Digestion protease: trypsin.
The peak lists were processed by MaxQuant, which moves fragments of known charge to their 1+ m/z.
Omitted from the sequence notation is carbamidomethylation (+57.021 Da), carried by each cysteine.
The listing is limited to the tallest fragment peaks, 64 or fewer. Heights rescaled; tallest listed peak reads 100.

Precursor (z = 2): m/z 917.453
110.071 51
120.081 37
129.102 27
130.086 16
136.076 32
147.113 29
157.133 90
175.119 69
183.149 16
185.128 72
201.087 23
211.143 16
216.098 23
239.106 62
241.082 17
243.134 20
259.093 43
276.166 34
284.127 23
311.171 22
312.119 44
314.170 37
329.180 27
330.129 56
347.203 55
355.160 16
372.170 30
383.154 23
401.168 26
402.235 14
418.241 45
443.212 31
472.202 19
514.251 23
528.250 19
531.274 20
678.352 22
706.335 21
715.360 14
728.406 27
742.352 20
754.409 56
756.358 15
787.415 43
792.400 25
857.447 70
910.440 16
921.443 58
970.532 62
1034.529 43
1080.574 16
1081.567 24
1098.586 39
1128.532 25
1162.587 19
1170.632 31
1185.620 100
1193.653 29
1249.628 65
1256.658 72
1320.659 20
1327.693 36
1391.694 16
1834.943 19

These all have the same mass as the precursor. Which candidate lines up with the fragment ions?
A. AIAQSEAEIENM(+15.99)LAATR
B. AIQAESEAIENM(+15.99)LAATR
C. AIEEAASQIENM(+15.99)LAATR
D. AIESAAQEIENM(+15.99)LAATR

AIEEAASQIENM(+15.99)LAATR (C).

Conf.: 99%
Fragment ions:
y11-64	1185.620
a2	157.133
b2	185.128
y12-64	1256.658
y8-64	857.447
y1	175.119
y11	1249.628
y9-64	970.532
y8	921.443
internal EEA	330.129
y3	347.203
y4	418.241
internal EEA-18	312.119
y9	1034.529
y10-64	1098.586
b3	314.170
y13-64	1327.693
y2	276.166
b4	443.212
y7-64	728.406
internal SQI	329.180
internal EEAA	401.168
y7	792.400
b5	514.251
internal SQI-18	311.171
y12	1320.659
y10	1162.587
y13	1391.694